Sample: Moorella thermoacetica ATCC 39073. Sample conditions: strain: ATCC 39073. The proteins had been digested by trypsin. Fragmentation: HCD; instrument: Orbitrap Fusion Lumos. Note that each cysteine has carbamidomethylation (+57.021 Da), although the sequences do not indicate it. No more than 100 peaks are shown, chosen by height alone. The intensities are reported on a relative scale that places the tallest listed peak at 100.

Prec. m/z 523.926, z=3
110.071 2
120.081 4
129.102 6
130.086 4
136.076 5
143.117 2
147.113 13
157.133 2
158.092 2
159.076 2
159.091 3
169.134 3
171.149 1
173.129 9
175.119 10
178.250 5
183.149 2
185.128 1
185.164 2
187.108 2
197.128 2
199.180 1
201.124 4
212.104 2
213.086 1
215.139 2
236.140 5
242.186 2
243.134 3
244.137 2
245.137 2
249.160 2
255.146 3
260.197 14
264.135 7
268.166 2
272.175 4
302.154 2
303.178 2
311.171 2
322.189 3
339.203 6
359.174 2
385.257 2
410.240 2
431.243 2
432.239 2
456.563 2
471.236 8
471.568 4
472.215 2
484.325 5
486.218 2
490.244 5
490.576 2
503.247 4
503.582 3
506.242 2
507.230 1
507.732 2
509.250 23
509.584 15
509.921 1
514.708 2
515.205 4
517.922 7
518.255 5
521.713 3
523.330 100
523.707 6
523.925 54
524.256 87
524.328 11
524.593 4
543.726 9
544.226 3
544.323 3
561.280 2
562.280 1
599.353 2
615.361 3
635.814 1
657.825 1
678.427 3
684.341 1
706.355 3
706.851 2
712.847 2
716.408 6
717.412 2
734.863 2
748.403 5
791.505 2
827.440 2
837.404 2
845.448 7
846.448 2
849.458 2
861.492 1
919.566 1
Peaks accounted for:
175.12: y1
272.18: y2
385.26: y3
484.33: y4
849.46: y7
657.83: y12++
706.36: y13++
471.24: y13+++
734.86: y14++
490.24: y14+++
159.08: b2
158.09: y1-NH3
255.15: y2-NH3
517.92: parent-H2O+++
523.93: parent+++
136.08: immonium Y
471.57: y13+++ isotope
490.58: y14+++ isotope
518.26: parent-H2O+++ isotope
524.26: parent+++ isotope
524.59: parent+++ 2nd isotope
706.85: y13++ isotope
Best hit: TGPGTSYGVIDVLPR with a calcium ion in place of two protons (+37.947 Da) (unlocalised) 75%